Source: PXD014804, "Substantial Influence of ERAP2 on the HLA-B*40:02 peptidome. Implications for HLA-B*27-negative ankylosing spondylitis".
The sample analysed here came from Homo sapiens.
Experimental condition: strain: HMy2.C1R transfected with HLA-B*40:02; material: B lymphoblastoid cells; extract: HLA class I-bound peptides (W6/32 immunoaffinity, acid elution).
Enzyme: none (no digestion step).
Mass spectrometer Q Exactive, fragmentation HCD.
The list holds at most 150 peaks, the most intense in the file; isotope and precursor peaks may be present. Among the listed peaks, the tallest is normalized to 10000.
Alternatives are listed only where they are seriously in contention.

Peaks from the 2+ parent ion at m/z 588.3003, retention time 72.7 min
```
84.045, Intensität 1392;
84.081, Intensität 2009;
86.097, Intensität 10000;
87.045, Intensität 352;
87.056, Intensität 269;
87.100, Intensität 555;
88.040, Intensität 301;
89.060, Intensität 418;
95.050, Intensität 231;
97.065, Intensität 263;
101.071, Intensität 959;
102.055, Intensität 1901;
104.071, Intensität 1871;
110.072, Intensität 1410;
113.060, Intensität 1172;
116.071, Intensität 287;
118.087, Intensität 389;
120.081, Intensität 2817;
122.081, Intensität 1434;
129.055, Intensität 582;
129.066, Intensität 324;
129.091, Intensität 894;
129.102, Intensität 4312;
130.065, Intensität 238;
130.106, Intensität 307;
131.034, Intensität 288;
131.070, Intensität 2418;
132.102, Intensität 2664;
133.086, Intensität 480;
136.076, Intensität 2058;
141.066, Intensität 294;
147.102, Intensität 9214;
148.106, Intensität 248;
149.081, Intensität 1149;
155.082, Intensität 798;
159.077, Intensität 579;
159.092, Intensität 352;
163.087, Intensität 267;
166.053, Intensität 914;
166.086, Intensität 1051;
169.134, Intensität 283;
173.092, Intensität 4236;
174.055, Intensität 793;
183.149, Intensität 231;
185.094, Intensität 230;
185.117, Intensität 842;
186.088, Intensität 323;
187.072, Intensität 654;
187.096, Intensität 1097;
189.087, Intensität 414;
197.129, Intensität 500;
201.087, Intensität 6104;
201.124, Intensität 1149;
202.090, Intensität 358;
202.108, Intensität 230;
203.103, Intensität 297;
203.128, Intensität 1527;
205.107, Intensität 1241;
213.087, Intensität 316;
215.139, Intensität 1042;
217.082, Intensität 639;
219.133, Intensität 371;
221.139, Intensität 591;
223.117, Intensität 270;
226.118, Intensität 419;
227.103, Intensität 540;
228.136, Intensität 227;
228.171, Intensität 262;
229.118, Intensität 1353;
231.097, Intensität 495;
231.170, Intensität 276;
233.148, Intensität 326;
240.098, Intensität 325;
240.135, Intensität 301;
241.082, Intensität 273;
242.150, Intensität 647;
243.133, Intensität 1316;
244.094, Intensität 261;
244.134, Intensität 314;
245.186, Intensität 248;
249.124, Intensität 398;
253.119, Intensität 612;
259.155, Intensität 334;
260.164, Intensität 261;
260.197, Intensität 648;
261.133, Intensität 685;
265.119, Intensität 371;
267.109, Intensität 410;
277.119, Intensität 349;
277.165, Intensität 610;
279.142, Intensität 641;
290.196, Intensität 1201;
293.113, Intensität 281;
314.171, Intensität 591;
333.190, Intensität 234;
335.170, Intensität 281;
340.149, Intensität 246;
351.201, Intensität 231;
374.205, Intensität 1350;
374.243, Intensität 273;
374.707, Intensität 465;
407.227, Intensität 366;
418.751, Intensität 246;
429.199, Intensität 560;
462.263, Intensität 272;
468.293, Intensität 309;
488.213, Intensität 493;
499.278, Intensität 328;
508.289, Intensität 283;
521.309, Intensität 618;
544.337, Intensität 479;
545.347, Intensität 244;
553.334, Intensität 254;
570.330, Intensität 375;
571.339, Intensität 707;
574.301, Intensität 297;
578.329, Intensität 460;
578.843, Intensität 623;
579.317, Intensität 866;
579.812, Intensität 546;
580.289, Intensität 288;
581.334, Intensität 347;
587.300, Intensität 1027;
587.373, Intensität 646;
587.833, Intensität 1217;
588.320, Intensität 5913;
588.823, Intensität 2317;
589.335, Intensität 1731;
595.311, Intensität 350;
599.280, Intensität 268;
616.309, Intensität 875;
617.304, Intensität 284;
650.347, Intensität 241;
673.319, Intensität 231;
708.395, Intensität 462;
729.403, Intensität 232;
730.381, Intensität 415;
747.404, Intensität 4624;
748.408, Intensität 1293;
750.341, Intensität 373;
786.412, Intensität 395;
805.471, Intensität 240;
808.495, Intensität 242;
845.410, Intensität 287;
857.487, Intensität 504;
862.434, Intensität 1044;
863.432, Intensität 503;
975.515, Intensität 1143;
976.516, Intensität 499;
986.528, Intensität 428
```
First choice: AELDPEFNKL (near certain)
Molecular formula: C53H82N12O18
Intensity explained: 36%
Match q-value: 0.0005
Protein match: ATPase family AAA domain-containing protein 2B (ATAD2B, Q9ULI0)
Position in protein: 1065-1074
Species: Homo sapiens
Order not shown by the fragments: A1-E2
Assignments: y1 at 132.102 | y2 at 260.197 | y3 at 374.243 | y4 at 521.309 | y5 at 650.347 | y6 at 747.404 | y6²⁺ at 374.205 | y7 at 862.434 | y8 at 975.515 | b2 at 201.087 | b3 at 314.171 | b4 at 429.199 | y6-NH3 at 730.381 | y7-NH3 at 845.410 | a2 at 173.092 | internal-PEFN at 488.213 | internal-PEFNK at 616.309 | imm E-H2O at 84.045 | imm K-NH3 at 84.081 | imm L/I at 86.097 | imm N at 87.056 | imm D at 88.040 | imm E at 102.055 | imm F at 120.081 | imm L/I 13C at 87.100 | b2 13C at 202.090 | y6²⁺ 13C at 374.707 | y6 13C at 748.408 | y7 13C at 863.432 | y8 13C at 976.516